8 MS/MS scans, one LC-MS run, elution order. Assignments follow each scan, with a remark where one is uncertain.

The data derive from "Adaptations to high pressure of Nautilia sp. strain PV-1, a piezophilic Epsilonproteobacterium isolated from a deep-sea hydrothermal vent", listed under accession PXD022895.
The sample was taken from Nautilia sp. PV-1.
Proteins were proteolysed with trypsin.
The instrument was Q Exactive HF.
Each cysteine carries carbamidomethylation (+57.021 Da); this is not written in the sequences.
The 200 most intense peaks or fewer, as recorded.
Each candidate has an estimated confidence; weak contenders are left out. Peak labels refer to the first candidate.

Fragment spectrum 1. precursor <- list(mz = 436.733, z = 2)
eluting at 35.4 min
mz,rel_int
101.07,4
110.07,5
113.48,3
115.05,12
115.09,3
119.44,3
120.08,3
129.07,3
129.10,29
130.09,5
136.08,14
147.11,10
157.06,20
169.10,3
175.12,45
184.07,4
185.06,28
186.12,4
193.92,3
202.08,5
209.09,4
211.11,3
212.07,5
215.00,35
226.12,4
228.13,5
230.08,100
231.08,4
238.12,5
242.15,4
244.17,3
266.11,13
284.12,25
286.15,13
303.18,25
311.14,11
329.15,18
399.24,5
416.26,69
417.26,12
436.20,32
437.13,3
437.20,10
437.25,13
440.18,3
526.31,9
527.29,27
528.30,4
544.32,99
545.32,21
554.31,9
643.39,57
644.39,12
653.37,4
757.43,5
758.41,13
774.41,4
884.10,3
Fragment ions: 230.08 b2, 544.32 y4, 416.26 y3, 643.39 y5, 175.12 y1, 527.29 y4-NH3, 303.18 y2, 545.32 y4+i, 329.15 b3, 286.15 y2-NH3, 758.41 y6, 644.39 y5+i, 417.26 y3+i, 311.14 b3-H2O, 526.31 y4-H2O, 399.24 y3-NH3, 228.13 int. VQ, 212.07 b2-H2O, 202.08 a2, 242.15 int. QI, 101.07 imm. Q, 231.08 b2+i, 528.30 y4-NH3+i, 440.18 b4-NH3
Candidate: NN(deam)VQIQR (prob. 70%); alternatively N(deam)NVQIQR (prob. 30%)
The peaks do not settle the modification site.

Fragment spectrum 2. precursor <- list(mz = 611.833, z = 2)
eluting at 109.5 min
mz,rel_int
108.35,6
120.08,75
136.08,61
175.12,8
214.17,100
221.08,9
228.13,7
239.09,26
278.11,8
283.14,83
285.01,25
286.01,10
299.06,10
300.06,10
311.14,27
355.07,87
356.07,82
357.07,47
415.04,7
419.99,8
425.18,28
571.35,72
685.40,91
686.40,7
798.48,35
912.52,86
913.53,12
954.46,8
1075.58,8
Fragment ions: nothing assigned
Candidate: unidentified

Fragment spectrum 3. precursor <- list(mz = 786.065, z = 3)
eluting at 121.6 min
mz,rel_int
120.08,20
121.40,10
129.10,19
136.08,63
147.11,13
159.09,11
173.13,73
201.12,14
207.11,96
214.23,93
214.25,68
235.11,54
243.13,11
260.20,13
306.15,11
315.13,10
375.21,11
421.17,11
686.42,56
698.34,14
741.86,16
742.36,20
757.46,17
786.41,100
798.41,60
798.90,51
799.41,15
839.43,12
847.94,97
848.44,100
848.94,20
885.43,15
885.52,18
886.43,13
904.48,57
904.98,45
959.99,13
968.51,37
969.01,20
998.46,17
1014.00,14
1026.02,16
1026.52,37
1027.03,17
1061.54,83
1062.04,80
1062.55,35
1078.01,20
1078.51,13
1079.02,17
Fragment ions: 848.44 y18^2+i, 847.94 y18^2, 207.11 a2, 1061.54 y22^2, 1062.04 y22^2+i, 173.13 int. IS-CO, 136.08 imm. Y, 798.41 y17^2, 904.48 y19^2, 686.42 y6, 235.11 b2, 798.90 y17^2+i, 904.98 y19^2+i, 968.51 y20^2, 1026.52 y21^2+i, 1062.55 y22^2+2i, 848.94 y18^2+2i, 742.36 y16^2+i, 969.01 y20^2+i, 885.52 y9, 1027.03 y21^2+2i, 757.46 y7, 741.86 y16^2, 1026.02 y21^2, 799.41 y17^2+2i, 201.12 int. IS, 698.34 y15^2, 959.99 y20-NH3^2, 839.43 y18-NH3^2, 306.15 b3, 421.17 b4, 315.13 int. ADQ
Candidate: AYADQIVISGSEGGTGAAPITSIR + a sodium ion in place of a proton (+21.982 Da) (site open) (prob. 40%); alternatively none of these (prob. 60%)

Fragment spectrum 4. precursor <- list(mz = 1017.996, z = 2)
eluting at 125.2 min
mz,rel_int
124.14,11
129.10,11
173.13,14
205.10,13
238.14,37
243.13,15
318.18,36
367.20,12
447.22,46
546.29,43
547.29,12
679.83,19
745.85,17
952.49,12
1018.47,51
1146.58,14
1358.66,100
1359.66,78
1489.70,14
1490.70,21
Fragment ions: 1358.66 y12, 1359.66 y12+i, 447.22 b4, 546.29 b5, 318.18 b3, 1490.70 y13+i, 679.83 y12^2, 243.13 int. LE, 1489.70 y13, 1146.58 y10, 205.10 b2, 367.20 y3, 952.49 y8, 547.29 b5+i, 129.10 y1-H2O
Candidate: GFLEVMPDGHIVE(me)TEYGK (prob. 20%); alternatively GFLEVMPDGHIVETE(me)YGK (prob. 20%); alternatively none of these (prob. 60%)
The peaks do not settle the modification site.

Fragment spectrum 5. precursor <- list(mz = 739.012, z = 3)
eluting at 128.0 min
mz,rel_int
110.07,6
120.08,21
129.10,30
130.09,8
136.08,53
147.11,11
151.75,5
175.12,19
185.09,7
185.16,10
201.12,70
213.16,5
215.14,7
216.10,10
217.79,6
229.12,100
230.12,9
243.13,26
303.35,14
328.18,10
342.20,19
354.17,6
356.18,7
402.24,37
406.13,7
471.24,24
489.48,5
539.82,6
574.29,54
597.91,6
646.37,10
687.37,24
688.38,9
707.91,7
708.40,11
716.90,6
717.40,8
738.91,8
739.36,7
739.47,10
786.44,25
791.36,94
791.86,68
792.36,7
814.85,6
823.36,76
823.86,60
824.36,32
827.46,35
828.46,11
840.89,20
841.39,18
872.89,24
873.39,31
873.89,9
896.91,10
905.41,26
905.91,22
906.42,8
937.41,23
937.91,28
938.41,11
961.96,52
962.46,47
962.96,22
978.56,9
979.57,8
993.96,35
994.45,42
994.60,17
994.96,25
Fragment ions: 229.12 b2, 791.36 y14-CH4SO^2, 823.36 y14^2, 201.12 a2, 791.86 y14-CH4SO^2+i, 823.86 y14^2+i, 574.29 y5, 136.08 imm. Y, 961.96 y17-CH4SO^2, 962.46 y17-CH4SO^2+i, 994.45 y17^2+i, 402.24 y3, 993.96 y17^2, 824.36 y14^2+2i, 873.39 y15^2+i, 937.91 y16^2+i, 243.13 int. EI, 905.41 y16-CH4SO^2, 786.44 y7, 994.96 y17^2+2i, 872.89 y15^2, 687.37 y6, 471.24 b4, 937.41 y16^2, 905.91 y16-CH4SO^2+i, 962.96 y17-CH4SO^2+2i, 840.89 y15-CH4SO^2, 342.20 b3, 175.12 y1, 841.39 y15-CH4SO^2+i, 938.41 y16^2+2i, 328.18 int. DVI, 185.16 int. VI-CO, 230.12 b2+i, 688.38 y6+i, 906.42 y16-CH4SO^2+2i, 215.14 int. EI-CO, 792.36 y14-CH4SO^2+2i, 814.85 y14-NH3^2, 213.16 int. VI
Candidate: VEIEVPEEYM(ox)GDVIGDINR + a sodium ion in place of a proton (+21.982 Da) (site open) (prob. 90%)

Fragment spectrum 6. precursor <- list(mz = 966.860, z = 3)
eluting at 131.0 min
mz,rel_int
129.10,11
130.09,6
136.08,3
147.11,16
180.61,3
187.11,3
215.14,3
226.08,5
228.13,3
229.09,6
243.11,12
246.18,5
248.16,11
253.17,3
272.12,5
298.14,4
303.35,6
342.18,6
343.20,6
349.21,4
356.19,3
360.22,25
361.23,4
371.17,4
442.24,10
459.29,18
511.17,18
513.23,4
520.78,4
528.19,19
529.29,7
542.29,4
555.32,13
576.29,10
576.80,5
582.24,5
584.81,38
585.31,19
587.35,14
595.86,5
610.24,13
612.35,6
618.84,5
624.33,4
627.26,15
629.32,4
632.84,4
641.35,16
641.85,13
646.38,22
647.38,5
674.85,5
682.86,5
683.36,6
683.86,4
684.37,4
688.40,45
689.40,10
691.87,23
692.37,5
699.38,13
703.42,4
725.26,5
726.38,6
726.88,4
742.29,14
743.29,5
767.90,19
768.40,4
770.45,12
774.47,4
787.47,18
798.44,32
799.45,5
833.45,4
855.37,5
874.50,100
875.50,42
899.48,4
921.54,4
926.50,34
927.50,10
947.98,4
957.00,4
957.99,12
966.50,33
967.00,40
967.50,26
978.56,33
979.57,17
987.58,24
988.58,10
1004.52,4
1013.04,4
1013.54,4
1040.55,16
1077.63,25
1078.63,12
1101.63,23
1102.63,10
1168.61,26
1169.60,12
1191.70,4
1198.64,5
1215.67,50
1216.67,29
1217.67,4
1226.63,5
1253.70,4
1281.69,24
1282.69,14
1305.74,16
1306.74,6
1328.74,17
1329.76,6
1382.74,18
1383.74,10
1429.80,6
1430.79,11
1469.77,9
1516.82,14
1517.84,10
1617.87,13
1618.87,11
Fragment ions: 874.50 y8, 1215.67 y11, 688.40 y6, 875.50 y8+i, 584.81 b11^2, 926.50 b9, 798.44 b8, 1216.67 y11+i, 1168.61 b11, 360.22 y3, 1281.69 b12, 987.58 y9, 1101.63 y10, 585.31 b11^2+i, 459.29 y4, 787.47 y7, 1328.74 y12, 641.35 b12^2, 147.11 y1, 1040.55 b10, 1516.82 y14, 587.35 y5, 699.38 b7, 555.32 b5, 641.85 b12^2+i, 1169.60 b11+i, 243.11 int. QN, 770.45 a8, 129.10 y1-H2O, 1430.79 y13+i, 927.50 b9+i, 988.58 y9+i, 442.24 b4, 689.40 y6+i, 1102.63 y10+i, 1517.84 y14+i, 576.29 b11-NH3^2, 343.20 y3-NH3, 1429.80 y13, 342.18 int. VQN, 130.09 y1-NH3, 612.35 b6, 229.09 int. NN, 799.45 b8+i, 576.80 b11-NH3^2+i, 1198.64 y11-NH3, 246.18 y2, 520.78 b10^2, 361.23 y3+i, 632.84 b12-NH3^2, 1217.67 y11+2i, 1253.70 a12, 371.17 int. QNQ, 253.17 b2-NH3, 215.14 int. TI, 228.13 int. VQ, 356.19 int. NQL, 187.11 int. SV
Candidate: IRGDIGSVQNQLVSTINNISVTQVNVK isolated at M+2 (prob. 90%)
Mods: none
Molecular formula: C123H214N38O42

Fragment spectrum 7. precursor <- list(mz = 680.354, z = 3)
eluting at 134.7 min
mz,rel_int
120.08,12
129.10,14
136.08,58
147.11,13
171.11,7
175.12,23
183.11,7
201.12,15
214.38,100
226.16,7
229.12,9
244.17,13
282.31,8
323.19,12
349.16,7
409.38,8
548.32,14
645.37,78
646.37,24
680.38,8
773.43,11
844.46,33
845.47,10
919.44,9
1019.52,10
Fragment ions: 645.37 y5, 136.08 imm. Y, 844.46 y7, 646.37 y5+i, 175.12 y1, 201.12 a2, 548.32 y4, 323.19 y5^2, 773.43 y6, 845.47 y7+i, 919.44 b8, 229.12 b2
Candidate: EVIEN(deam)GYLYIAQPPLYR (prob. 90%)
Mods: deamidation on N5
Molecular formula: C96H143N21O28

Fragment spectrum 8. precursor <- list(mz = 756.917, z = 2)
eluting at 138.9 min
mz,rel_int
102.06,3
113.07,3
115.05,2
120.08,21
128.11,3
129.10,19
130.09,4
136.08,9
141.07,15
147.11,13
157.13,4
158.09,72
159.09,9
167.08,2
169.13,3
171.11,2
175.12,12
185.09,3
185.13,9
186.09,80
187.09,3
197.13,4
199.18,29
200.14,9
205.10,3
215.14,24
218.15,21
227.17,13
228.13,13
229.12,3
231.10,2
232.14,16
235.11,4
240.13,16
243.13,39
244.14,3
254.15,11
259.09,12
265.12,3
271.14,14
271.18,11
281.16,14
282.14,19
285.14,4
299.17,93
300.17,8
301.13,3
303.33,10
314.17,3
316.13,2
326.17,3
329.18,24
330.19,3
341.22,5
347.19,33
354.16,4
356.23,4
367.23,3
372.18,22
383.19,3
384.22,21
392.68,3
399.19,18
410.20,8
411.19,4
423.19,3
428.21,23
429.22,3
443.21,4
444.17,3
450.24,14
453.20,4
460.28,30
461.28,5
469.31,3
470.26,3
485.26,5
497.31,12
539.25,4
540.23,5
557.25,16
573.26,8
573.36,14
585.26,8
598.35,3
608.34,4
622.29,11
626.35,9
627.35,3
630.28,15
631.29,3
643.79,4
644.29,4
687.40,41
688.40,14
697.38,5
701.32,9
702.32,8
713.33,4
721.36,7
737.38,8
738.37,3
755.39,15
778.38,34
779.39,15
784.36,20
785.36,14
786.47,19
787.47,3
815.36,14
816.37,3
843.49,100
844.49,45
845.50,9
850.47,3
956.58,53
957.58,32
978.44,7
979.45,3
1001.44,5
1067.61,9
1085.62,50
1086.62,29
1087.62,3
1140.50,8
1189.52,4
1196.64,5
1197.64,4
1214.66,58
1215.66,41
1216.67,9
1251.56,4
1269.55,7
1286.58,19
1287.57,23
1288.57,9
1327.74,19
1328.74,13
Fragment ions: nothing assigned
Candidate: unknown